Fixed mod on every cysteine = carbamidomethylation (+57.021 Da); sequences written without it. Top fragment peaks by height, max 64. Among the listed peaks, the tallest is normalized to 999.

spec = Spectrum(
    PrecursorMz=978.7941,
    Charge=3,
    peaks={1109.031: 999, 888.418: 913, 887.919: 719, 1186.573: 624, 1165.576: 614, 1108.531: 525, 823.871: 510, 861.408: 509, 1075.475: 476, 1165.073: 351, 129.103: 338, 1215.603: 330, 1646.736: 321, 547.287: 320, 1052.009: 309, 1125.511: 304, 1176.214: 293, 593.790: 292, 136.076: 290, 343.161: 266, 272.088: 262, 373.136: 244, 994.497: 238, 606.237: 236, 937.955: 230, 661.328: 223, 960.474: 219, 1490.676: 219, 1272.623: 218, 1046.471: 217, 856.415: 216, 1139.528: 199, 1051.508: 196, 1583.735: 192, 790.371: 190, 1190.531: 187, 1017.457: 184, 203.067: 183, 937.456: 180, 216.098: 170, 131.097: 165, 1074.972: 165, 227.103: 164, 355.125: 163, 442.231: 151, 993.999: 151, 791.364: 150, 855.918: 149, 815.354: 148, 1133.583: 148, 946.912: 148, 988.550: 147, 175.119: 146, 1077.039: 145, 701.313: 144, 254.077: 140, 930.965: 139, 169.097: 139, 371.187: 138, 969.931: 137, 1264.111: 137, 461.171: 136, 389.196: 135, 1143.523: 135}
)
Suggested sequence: DSSTNTLNDLVKPM[Oxidation]ESPEVAENGVSER (almost certain, 99%)
Calculated mass: 2933.3560 Da | Observed mass: 2933.360 Da | Order not shown by the fragments: D1-S2, S3-N5, P13-S16, P17-E18, G23-E26
Ion assignments:
y1+ 175.119
b2+ 203.067
internal-TN 216.098
internal-PE 227.103
b3-H2O+ 272.088
internal-LND 343.161
b4-H2O+ 373.136
internal-NDLV 442.231
internal-PM[Oxidation]ES 461.171
y5+ 547.287
y11++ 593.790
b6+ 606.237
y6+ 661.328
b7-H2O+ 701.313
y7+ 790.371
y7+ M+1 791.364
b8-H2O+ 815.354
y15++ 823.871
y16-CH4SO++ 855.918
y16-CH4SO++ M+1 856.415
y8+ 861.408
y16++ 887.919
y16++ M+1 888.418
y17++ 937.456
y17++ M+1 937.955
y9+ 960.474
y18++ 993.999
y18++ M+1 994.497
y19++ 1051.508
y19++ M+1 1052.009
y20++ 1108.531
y20++ M+1 1109.031
b11-NH3+ 1143.523
y21++ 1165.073
y21++ M+1 1165.576
y11+ 1186.573
y22++ 1215.603
y15+ 1646.736

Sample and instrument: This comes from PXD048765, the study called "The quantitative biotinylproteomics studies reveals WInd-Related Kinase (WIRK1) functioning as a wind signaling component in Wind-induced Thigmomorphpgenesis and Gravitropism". Species sampled: Arabidopsis thaliana. Instrument for these spectra: Orbitrap Fusion Lumos.